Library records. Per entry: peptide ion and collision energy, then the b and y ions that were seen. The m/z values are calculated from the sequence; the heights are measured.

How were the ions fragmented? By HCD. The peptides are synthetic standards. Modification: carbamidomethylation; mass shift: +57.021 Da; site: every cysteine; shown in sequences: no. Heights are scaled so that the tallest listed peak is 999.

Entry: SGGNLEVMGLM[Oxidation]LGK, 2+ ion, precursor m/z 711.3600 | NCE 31
picco 145.06 int. 173 (b(2)+)
picco 147.11 int. 999 (y(1)+)
picco 202.08 int. 104 (b(3)+)
picco 204.13 int. 371 (y(2)+)
picco 316.13 int. 378 (b(4)+)
picco 317.22 int. 85 (y(3)+)
picco 429.21 int. 518 (b(5)+)
picco 464.25 int. 310 (y(4)+)
picco 558.25 int. 82 (b(6)+)
picco 577.34 int. 100 (y(5)+)
picco 634.36 int. 359 (y(6)+)
picco 657.32 int. 422 (b(7)+)
picco 765.40 int. 532 (y(7)+)
picco 864.47 int. 421 (y(8)+)
picco 958.47 int. 83 (b(10)+)
picco 993.51 int. 803 (y(9)+)
picco 1106.59 int. 354 (y(10)+)
picco 1220.64 int. 126 (y(11)+)

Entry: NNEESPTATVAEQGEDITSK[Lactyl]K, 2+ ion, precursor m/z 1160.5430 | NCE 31
picco 147.11 int. 263 (y(1)+)
picco 229.09 int. 998 (b(2)+)
picco 347.23 int. 446 (y(2)+)
picco 358.14 int. 999 (b(3)+)
picco 434.26 int. 303 (y(3)+)
picco 487.18 int. 572 (b(4)+)
picco 535.31 int. 633 (y(4)+)
picco 574.21 int. 457 (b(5)+)
picco 639.31 int. 42 (y(11)++)
picco 648.39 int. 260 (y(5)+)
picco 671.26 int. 21 (b(6)+)
picco 739.37 int. 14 (y(13)++)
picco 763.42 int. 164 (y(6)+)
picco 772.31 int. 85 (b(7)+)
picco 843.35 int. 86 (b(8)+)
picco 873.94 int. 189 (y(16)++)
picco 892.46 int. 141 (y(7)+)
picco 917.46 int. 70 (y(17)++)
picco 944.40 int. 58 (b(9)+)
picco 949.48 int. 464 (y(8)+)
picco 1043.46 int. 120 (b(10)+)
picco 1046.50 int. 28 (y(19)++)
picco 1077.54 int. 281 (y(9)+)
picco 1103.52 int. 29 (y(20)++)
picco 1114.50 int. 135 (b(11)+)
picco 1206.58 int. 309 (y(10)+)
picco 1277.62 int. 782 (y(11)+)
picco 1376.69 int. 357 (y(12)+)
picco 1428.62 int. 19 (b(14)+)
picco 1477.74 int. 190 (y(13)+)
picco 1548.78 int. 255 (y(14)+)
picco 1649.82 int. 22 (y(15)+)
picco 1746.88 int. 266 (y(16)+)
picco 1833.91 int. 54 (y(17)+)

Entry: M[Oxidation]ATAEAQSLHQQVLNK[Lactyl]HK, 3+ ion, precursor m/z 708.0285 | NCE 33
picco 147.11 int. 122 (y(1)+)
picco 219.08 int. 999 (b(2)+)
picco 284.17 int. 290 (y(2)+)
picco 320.13 int. 223 (b(3)+)
picco 484.29 int. 169 (y(3)+)
picco 520.21 int. 40 (b(5)+)
picco 598.33 int. 223 (y(4)+)
picco 602.33 int. 217 (y(9)++)
picco 658.88 int. 72 (y(10)++)
picco 702.39 int. 182 (y(11)++)
picco 711.41 int. 277 (y(5)+)
picco 766.42 int. 182 (y(12)++)
picco 801.94 int. 579 (y(13)++)
picco 810.48 int. 130 (y(6)+)
picco 866.46 int. 461 (y(14)++)
picco 901.98 int. 694 (y(15)++)
picco 938.54 int. 195 (y(7)+)
picco 952.50 int. 651 (y(16)++)
picco 988.02 int. 142 (y(17)++)
picco 1066.60 int. 277 (y(8)+)
picco 1203.66 int. 305 (y(9)+)
picco 1316.74 int. 47 (y(10)+)
picco 1403.78 int. 51 (y(11)+)

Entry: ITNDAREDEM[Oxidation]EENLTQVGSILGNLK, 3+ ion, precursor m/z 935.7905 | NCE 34
picco 147.11 int. 185 (y(1)+)
picco 215.14 int. 248 (b(2)+)
picco 260.20 int. 329 (y(2)+)
picco 329.18 int. 88 (b(3)+)
picco 374.24 int. 105 (y(3)+)
picco 431.26 int. 554 (y(4)+)
picco 444.21 int. 46 (b(4)+)
picco 544.35 int. 407 (y(5)+)
picco 596.25 int. 71 (b(10)++)
picco 657.43 int. 100 (y(6)+)
picco 660.77 int. 77 (b(11)++)
picco 671.35 int. 82 (b(6)+)
picco 744.46 int. 206 (y(7)+)
picco 782.32 int. 152 (b(13)++)
picco 801.48 int. 999 (y(8)+)
picco 838.86 int. 226 (b(14)++)
picco 900.55 int. 480 (y(9)+)
picco 915.42 int. 261 (b(8)+)
picco 1028.61 int. 232 (y(10)+)
picco 1044.46 int. 246 (b(9)+)
picco 1129.66 int. 357 (y(11)+)
picco 1191.49 int. 168 (b(10)+)
picco 1242.74 int. 71 (y(12)+)
picco 1320.54 int. 127 (b(11)+)
picco 1449.58 int. 152 (b(12)+)
picco 1563.62 int. 146 (b(13)+)
picco 1777.75 int. 60 (b(15)+)